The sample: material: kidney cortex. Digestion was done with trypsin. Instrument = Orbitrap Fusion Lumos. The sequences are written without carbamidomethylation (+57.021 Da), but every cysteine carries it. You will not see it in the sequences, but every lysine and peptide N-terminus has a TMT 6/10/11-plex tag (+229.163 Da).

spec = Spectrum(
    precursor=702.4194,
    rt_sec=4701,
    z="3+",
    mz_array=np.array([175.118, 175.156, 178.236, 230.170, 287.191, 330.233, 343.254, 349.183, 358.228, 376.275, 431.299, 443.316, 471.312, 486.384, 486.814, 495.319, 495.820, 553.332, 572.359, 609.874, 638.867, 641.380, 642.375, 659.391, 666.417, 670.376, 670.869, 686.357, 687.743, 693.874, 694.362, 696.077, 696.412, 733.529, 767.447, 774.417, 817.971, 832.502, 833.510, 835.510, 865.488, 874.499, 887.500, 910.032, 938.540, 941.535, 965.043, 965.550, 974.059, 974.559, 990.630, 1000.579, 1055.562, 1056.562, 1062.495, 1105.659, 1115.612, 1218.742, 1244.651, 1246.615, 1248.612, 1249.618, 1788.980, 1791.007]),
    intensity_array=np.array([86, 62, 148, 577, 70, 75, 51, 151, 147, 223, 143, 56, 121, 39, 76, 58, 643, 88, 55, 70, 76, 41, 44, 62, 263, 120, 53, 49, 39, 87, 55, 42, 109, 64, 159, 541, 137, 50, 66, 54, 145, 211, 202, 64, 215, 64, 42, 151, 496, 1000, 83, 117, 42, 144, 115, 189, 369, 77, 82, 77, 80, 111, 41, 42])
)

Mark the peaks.
y1+ at 376.275 | y2+ at 733.529 | y3++ at 431.299 | y4+ at 990.630 | y4++ at 495.820 | y5+ at 1105.659 | y5++ at 553.332 | y6+ at 1218.742 | y6++ at 609.874 | y7++ at 666.417 | y9++ at 767.447 | y10++ at 817.971 | y12++ at 910.032 | b1+ at 287.191 | b2+ at 358.228 | b3+ at 471.312 | b4+ at 572.359 | b5+ at 659.391 | b6+ at 774.417 | b7+ at 887.500 | b8+ at 1000.579 | b9+ at 1115.612 | b10+ at 1244.651 | b12++ at 865.488 | y4-H2O++ at 486.814 | b5-H2O+ at 641.380 | a2+ at 330.233 | a3+ at 443.316 | parent-H2O+++ at 696.412 | tag ion at 230.170

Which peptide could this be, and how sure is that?
* GALTSDIIDEQKK | 99%
Likely interfering peptide: INQGWLDSSR, 2+, precursor 702.87. Ions: y1+ at 175.118 | y3+ at 349.183 | b4+ at 642.375 | b6+ at 941.535 | b7+ at 1056.562 | y9+ at 1062.495